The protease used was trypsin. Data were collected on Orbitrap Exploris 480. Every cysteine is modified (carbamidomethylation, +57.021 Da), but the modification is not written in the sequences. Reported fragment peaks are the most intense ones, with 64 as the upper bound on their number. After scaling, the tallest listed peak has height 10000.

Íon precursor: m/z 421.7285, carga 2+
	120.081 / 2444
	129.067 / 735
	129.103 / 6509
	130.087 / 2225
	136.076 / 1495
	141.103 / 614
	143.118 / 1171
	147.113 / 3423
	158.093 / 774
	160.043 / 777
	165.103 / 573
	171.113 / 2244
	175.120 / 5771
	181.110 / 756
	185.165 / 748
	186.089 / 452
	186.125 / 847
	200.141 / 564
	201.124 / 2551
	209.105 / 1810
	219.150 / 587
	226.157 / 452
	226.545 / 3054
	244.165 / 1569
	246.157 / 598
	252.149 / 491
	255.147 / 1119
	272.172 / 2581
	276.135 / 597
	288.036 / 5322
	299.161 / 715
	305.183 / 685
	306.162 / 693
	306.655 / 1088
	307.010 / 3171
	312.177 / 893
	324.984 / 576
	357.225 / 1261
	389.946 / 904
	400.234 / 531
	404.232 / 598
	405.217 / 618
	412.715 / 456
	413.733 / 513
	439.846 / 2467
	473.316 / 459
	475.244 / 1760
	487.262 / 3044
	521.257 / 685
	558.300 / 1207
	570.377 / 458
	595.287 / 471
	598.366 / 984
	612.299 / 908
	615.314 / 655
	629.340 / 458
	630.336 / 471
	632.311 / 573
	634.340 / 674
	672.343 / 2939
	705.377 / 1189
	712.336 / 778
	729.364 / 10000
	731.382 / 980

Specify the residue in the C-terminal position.
Arginine, written R.

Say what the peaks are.
143.118: a2, 158.093: y1-NH3, 171.113: b2, 175.120: y1, 200.141: a3, 255.147: y2-NH3, 272.172: y2, 299.161: y5-H2O++, 400.234: y3, 487.262: y4, 672.343: y6, 712.336: y7-NH3, 729.364: y7

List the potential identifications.
LGGQSQPR
Confidence: 0.99